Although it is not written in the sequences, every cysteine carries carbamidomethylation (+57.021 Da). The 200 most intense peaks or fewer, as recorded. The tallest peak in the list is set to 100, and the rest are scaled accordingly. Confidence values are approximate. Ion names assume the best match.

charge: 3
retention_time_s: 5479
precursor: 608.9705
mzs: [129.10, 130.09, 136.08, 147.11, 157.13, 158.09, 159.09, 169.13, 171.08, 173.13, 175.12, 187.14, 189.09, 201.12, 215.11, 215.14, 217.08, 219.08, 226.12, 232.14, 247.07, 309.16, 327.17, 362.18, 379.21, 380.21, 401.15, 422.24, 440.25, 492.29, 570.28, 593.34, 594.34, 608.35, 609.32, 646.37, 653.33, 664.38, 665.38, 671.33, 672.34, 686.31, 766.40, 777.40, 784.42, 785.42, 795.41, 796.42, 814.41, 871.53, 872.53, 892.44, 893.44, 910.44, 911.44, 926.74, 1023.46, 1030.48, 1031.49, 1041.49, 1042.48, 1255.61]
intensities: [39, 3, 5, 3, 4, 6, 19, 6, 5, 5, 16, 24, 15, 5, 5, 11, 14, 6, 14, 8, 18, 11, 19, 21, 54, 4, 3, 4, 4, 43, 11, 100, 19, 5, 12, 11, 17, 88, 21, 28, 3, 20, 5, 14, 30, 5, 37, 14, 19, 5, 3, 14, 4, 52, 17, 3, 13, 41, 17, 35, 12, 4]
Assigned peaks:
593.34  y5
664.38  y6
379.21  y3
910.44  y8
492.29  y4
1030.48  b9
795.41  y7
1041.49  y9
784.42  b7
671.33  b6
187.14  internal-TL-CO
362.18  y3-NH3
665.38  y6 13C
686.31  internal-PQTLMD
594.34  y5 13C
327.17  b3-H2O
247.07  internal-MD
653.33  b6-H2O
1031.49  b9 13C
911.44  y8 13C
175.12  y1
189.09  a2
777.40  y7-H2O
226.12  internal-PQ
892.44  y8-H2O
796.42  y7 13C
217.08  b2
1023.46  y9-H2O
1042.48  y9 13C
215.14  internal-TL
646.37  y6-H2O
570.28  b5
232.14  y2
158.09  y1-NH3
219.08  internal-MD-CO
785.42  b7 13C
766.40  b7-H2O
215.11  y2-NH3
380.21  y3 13C
893.44  y8-H2O 13C
1255.61  y11
Plausible peptides:
1) SEKPQTLMDMATIFGR [99%]
Modifications: none
Calculated mass: 1823.8910 Da
Error: -0.7 ppm
Bonds covered: 12 of 15
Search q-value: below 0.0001
From protein: Phosphoribosylformylglycinamidine synthase (IGS65_007835, A0AAX1K1G7)
Measured neutral mass: 1823.890 Da
Residues whose order the peaks leave open: S1-E2, K3-Q5

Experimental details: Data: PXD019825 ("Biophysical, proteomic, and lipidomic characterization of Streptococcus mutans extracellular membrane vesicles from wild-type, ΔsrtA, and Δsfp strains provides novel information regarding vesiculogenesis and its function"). Material from Streptococcus mutans serotype C was analysed. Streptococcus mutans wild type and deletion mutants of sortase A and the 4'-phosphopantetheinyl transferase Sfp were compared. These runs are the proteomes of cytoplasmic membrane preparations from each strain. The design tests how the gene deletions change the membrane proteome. Recorded for this sample: material: cytoplasmic membrane; medium: Terleckyj defined medium; genotype: sfp deletion. Proteins were digested with trypsin. MS/MS acquired on Q Exactive HF.